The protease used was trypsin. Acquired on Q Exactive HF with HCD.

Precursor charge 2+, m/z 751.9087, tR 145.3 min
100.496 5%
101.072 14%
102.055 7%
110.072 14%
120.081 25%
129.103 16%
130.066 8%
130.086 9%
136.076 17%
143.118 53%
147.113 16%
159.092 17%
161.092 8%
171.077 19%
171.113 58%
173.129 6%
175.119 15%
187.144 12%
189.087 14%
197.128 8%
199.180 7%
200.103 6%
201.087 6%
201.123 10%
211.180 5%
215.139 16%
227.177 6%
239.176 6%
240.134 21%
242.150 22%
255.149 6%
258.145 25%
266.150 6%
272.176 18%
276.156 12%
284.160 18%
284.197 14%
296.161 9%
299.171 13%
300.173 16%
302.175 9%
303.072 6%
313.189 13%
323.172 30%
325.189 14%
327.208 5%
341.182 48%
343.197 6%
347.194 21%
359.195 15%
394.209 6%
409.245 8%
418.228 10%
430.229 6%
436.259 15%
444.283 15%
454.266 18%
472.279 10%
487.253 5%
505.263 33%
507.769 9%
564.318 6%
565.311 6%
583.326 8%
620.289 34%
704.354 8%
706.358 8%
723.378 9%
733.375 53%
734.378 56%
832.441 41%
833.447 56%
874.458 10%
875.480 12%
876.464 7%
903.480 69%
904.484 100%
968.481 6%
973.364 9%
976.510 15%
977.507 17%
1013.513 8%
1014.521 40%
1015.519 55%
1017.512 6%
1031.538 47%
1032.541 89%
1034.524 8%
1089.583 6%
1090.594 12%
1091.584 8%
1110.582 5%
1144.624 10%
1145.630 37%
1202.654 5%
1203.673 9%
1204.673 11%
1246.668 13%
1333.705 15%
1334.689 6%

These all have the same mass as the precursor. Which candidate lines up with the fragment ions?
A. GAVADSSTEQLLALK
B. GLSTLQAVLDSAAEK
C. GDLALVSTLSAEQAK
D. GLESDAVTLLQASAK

GLSTLQAVLDSAAEK, labeled B. b and y ions matched to peaks: 2 for A, 15 for B, 1 for C and 3 for D.

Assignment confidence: 0.99
Peak identities:
101.072  Q immonium
102.055  E immonium
129.103  y_1-H2O
130.086  y_1-NH3
143.118  a_2
147.113  y_1
171.113  b_2
240.134  b_3-H2O
258.145  b_3
276.156  y_2
284.197  internal AVL
299.171  internal QAV
313.189  internal LQA
325.189  internal TLQ-H2O
341.182  b_4-H2O
343.197  internal TLQ
347.194  y_3
359.195  b_4
418.228  y_4
430.229  internal STLQ
444.283  a_5
454.266  b_5-H2O
472.279  b_5
487.253  y_5-H2O
505.263  y_5
620.289  y_6
733.375  y_7
832.441  y_8
903.480  y_9
1014.521  y_10-NH3
1031.538  y_10
1144.624  y_11